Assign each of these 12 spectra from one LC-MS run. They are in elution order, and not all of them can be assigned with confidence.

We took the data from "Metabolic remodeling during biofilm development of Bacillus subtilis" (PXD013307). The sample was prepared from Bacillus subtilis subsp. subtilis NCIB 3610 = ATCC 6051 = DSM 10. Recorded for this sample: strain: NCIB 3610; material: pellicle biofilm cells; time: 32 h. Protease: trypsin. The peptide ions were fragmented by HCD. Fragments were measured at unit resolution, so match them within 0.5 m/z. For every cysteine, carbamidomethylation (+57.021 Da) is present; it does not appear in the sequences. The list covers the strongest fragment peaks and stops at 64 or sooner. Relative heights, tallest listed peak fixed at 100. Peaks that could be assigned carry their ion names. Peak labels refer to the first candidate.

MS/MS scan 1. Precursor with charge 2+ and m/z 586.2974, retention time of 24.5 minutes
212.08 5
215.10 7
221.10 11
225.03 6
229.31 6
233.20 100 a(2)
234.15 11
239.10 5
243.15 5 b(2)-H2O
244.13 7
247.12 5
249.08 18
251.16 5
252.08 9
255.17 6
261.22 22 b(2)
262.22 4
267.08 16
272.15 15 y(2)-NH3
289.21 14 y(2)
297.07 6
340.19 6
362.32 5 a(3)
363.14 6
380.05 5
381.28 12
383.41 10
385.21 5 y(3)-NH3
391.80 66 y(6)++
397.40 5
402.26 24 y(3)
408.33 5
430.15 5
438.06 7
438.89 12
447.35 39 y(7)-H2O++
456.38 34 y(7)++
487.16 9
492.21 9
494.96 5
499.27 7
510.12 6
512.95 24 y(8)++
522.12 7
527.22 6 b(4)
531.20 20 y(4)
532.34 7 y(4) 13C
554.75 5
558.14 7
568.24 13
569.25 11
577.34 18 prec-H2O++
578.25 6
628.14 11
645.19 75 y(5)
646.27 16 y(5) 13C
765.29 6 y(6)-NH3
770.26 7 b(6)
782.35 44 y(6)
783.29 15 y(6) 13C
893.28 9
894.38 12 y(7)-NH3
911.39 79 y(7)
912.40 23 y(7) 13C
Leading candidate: FIEHNEINR
Posterior probability: 99%
Modified residues: none | Calculated mass: 1170.5782 Da | Mass error: +1.8 ppm | Observed mass: 1170.580 Da

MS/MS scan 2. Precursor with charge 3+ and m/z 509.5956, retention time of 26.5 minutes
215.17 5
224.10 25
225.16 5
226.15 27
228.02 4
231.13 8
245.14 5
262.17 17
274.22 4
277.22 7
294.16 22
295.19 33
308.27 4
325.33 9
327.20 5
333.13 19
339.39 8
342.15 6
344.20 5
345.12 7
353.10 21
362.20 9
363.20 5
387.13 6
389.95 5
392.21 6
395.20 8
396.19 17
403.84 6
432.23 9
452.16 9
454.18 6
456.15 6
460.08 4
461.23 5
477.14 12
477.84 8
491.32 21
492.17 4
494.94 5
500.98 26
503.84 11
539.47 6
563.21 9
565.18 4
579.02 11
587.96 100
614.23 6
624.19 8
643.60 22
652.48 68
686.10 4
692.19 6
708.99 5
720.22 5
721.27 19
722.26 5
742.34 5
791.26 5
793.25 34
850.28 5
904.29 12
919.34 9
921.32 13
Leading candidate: no confident match
Observed mass: 1525.765 Da

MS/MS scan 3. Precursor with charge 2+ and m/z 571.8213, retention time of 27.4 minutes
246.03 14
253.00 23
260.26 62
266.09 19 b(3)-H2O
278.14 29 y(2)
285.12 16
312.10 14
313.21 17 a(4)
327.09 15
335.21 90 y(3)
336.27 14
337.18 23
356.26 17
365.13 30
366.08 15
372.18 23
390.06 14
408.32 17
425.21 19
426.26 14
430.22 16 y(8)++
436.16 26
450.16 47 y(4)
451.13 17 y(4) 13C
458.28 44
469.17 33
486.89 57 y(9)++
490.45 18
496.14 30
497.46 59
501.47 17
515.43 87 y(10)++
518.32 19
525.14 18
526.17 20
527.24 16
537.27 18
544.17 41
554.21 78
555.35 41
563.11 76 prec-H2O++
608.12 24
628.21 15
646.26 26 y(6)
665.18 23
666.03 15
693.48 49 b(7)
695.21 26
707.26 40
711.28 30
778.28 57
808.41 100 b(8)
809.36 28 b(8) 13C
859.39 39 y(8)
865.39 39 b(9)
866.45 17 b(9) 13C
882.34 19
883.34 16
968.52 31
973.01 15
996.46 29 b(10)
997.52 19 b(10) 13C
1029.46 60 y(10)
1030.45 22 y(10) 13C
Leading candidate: IGIGRPVN[+0.9840]GMK
Posterior probability: 99%
Modified residues: deamidation on N8 | Calculated mass: 1141.6278 Da | Mass error: +0.2 ppm | Observed mass: 1141.628 Da

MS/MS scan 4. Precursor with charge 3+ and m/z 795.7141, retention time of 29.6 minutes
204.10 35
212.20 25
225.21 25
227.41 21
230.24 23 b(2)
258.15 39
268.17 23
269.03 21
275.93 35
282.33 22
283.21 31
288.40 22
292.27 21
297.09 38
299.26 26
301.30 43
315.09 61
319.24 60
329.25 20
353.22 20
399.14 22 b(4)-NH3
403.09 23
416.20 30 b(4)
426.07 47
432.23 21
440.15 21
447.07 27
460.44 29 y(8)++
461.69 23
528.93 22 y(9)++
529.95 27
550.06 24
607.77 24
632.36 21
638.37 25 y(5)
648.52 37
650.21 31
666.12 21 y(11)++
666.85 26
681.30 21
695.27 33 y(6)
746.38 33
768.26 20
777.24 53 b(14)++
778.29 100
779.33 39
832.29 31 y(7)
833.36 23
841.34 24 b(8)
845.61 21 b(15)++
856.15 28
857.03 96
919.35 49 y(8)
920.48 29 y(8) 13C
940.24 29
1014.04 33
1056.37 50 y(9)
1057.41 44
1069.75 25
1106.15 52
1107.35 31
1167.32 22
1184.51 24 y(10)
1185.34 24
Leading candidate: KTEGPCPAVLFQHSHGGQYDR at M+1
Posterior probability: 95%
Modified residues: only the fixed ones | Calculated mass: 2383.1128 Da | Observed mass: 2384.120 Da (M+1 peak)

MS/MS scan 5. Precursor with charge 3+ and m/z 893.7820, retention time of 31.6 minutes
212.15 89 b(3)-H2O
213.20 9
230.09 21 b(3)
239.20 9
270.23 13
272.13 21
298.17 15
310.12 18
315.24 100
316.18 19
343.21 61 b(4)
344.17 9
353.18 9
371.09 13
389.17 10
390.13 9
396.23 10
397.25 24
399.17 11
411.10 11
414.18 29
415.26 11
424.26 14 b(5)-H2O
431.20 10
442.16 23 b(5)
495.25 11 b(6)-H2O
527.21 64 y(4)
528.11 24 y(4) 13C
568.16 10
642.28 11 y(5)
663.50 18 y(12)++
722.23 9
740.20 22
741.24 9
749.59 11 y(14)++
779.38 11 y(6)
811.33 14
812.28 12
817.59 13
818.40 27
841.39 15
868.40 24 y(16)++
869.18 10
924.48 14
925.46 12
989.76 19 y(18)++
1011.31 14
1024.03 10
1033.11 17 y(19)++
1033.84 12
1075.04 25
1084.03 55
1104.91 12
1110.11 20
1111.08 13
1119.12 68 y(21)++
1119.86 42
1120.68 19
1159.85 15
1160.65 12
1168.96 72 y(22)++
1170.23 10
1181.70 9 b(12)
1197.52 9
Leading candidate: ATGLVATSEITHATPASFGSHDHSRK at M+1
Posterior probability: 99%
Modified residues: none | Calculated mass: 2677.3208 Da | Observed mass: 2678.324 Da (M+1 peak)

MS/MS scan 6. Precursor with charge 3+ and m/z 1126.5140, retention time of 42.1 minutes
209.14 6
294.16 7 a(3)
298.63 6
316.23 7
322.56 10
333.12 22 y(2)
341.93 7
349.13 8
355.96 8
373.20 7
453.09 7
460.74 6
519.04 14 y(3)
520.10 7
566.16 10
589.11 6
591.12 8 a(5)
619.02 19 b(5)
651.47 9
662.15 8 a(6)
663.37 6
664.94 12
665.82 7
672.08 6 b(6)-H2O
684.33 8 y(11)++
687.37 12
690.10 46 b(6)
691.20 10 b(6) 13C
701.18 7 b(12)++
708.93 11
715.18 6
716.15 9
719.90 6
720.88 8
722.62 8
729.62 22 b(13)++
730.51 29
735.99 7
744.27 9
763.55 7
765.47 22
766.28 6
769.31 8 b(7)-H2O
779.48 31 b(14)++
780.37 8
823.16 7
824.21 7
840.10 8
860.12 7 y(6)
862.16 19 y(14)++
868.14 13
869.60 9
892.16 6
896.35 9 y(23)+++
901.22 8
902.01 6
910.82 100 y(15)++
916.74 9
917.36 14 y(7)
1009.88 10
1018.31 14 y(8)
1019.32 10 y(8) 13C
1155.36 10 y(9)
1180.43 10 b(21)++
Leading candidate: GYTCHAPQYEGHGVPPEELVHTGPEDWWK at M+1
Posterior probability: 99%
Modified residues: only the fixed ones | Calculated mass: 3375.5044 Da | Observed mass: 3376.520 Da (M+1 peak)

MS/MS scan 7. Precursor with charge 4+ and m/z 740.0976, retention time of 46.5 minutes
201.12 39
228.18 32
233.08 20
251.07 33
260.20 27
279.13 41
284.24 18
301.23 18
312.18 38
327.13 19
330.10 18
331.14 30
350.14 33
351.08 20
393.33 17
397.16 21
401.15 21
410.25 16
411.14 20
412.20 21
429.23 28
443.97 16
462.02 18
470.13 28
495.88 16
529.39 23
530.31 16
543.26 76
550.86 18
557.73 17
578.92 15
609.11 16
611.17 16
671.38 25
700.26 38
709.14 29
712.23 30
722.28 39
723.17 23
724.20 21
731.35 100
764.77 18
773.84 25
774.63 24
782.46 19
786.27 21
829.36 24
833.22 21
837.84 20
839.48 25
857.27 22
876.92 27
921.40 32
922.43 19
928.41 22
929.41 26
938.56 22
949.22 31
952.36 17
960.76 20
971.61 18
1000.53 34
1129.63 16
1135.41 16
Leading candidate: no peptide assigned
Observed mass: 2956.361 Da

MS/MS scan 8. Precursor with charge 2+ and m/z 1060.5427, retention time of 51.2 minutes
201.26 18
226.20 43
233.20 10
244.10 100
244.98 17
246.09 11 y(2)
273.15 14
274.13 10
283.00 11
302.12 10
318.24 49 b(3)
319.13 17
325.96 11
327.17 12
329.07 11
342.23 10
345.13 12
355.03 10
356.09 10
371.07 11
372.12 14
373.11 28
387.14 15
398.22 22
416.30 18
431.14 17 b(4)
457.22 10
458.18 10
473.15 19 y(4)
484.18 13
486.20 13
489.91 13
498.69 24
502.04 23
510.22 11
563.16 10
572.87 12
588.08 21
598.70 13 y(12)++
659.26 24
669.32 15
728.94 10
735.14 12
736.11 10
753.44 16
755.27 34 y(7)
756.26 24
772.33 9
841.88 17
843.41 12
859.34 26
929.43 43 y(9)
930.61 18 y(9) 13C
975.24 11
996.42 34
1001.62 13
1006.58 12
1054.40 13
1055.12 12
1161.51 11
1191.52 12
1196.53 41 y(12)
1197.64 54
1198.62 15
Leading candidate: GLFLMCSNPAVSSPNANLVK at M+1
Posterior probability: 70%
Observed mass: 2119.071 Da (M+1 peak)

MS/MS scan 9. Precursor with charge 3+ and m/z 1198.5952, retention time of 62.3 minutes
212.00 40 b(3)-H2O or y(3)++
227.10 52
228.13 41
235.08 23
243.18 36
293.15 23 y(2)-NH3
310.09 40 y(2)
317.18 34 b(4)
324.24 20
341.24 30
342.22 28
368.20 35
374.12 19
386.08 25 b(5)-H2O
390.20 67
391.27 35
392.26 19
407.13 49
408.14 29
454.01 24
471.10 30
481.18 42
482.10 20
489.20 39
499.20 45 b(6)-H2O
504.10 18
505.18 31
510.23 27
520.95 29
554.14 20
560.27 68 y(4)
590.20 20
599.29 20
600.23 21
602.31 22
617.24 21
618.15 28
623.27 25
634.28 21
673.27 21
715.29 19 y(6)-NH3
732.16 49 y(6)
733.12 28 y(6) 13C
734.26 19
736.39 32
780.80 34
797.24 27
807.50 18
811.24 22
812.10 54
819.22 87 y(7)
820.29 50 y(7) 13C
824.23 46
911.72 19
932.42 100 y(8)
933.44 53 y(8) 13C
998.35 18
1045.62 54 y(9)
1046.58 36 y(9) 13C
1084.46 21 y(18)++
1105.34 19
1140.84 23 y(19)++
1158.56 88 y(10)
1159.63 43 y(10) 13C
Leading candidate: GTASSIYENLNYLNQYDPEYVLILSGDHIYK at M+1
Posterior probability: 80%
Alternatives: GTASSIYENLNYLN[+0.9840]QYDPEYVLILSGDHIYK (prob. 5%)
A deamidated peptide is hard to tell from a heavier isotope of the unmodified one.
Observed mass: 3592.764 Da (M+1 peak)

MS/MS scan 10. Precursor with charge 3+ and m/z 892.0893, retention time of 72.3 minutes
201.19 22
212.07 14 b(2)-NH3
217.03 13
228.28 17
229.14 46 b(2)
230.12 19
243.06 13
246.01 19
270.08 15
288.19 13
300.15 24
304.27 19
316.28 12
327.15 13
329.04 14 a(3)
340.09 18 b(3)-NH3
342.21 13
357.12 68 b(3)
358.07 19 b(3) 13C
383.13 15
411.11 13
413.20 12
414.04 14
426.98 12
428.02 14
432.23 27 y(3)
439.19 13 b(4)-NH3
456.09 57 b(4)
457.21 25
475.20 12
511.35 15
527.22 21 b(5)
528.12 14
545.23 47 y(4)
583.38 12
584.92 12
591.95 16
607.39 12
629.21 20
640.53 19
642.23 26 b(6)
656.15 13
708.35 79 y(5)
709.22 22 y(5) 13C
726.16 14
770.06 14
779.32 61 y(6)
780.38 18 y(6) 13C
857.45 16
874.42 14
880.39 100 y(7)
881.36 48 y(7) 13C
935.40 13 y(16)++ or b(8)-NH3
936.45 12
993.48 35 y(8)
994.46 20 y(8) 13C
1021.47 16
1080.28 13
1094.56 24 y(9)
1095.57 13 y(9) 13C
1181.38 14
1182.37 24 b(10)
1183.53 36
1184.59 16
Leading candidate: NNQVADYFN[+0.9840]DVLADTLTAYLQER
Posterior probability: 80%
Observed mass: 2673.246 Da

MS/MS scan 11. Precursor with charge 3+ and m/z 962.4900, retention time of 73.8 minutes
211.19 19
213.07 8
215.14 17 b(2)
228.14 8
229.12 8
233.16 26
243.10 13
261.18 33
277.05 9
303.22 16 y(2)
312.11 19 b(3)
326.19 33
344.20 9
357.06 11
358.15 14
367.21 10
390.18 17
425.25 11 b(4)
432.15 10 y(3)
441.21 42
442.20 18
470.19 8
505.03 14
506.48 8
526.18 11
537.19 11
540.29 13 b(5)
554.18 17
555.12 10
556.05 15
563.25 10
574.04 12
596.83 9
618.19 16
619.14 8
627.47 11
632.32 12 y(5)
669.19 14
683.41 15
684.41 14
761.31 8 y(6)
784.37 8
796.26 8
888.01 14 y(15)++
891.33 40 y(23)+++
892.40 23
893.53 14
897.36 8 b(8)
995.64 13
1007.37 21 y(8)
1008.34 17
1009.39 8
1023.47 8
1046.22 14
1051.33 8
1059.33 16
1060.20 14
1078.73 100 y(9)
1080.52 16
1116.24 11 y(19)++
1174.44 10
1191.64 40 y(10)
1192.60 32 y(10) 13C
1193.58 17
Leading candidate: VDPIDDIETIN[+0.9840]LELILADMETVEKR
Posterior probability: 75%
Observed mass: 2884.448 Da

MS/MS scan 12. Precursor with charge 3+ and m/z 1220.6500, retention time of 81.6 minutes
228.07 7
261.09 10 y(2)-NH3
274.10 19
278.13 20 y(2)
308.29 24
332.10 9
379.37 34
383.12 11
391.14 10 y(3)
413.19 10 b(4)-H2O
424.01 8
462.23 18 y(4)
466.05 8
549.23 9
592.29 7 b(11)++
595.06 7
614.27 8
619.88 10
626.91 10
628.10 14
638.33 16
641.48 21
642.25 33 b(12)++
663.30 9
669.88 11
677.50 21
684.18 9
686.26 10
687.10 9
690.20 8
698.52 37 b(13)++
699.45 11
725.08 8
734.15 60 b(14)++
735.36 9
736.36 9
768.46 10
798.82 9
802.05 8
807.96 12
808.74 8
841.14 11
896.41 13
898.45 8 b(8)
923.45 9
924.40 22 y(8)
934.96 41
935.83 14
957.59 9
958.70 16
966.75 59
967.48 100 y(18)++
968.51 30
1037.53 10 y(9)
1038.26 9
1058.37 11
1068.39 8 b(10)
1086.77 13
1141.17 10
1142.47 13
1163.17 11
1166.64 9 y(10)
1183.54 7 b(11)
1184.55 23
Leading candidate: ELGMLTRPLGDVIAFLPPLASTAEELSEM[+15.9949]VAIMK at M+1
Posterior probability: 90%
Modified residues: oxidation on M29 | Calculated mass: 3657.9072 Da | Observed mass: 3658.928 Da (M+1 peak)